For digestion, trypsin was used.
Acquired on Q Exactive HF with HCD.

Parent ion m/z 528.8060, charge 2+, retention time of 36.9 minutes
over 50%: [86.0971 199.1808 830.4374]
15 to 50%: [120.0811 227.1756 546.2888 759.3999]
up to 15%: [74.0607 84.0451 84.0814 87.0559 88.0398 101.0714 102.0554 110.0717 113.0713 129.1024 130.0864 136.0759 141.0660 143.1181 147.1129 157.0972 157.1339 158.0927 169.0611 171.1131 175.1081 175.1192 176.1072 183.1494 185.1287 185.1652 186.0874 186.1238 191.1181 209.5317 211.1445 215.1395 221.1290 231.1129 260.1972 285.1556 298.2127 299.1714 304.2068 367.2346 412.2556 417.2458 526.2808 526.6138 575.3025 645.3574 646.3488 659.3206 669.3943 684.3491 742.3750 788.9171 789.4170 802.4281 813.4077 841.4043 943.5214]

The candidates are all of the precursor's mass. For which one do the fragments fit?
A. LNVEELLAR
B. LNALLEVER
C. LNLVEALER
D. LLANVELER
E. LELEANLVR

D fits best. Number of matched b and y ions: 2 for A, 5 for B, 3 for C, 10 for D and 2 for E.

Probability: 99%
Peak identities: 175.1192 (y1), 417.2458 (y3), 546.2888 (y4), 645.3574 (y5), 759.3999 (y6), 830.4374 (y7), 943.5214 (y8), 227.1756 (b2), 298.2127 (b3), 412.2556 (b4), 158.0927 (y1-NH3), 742.3750 (y6-NH3), 813.4077 (y7-NH3), 199.1808 (a2), 157.1339 (LA-CO internal), 185.1287 (LA internal), 186.0874 (AN internal), 285.1556 (ANV internal), 299.1714 (LAN internal), 84.0451 (imm E-H2O), 86.0971 (imm L/I), 87.0559 (imm N), 102.0554 (imm E)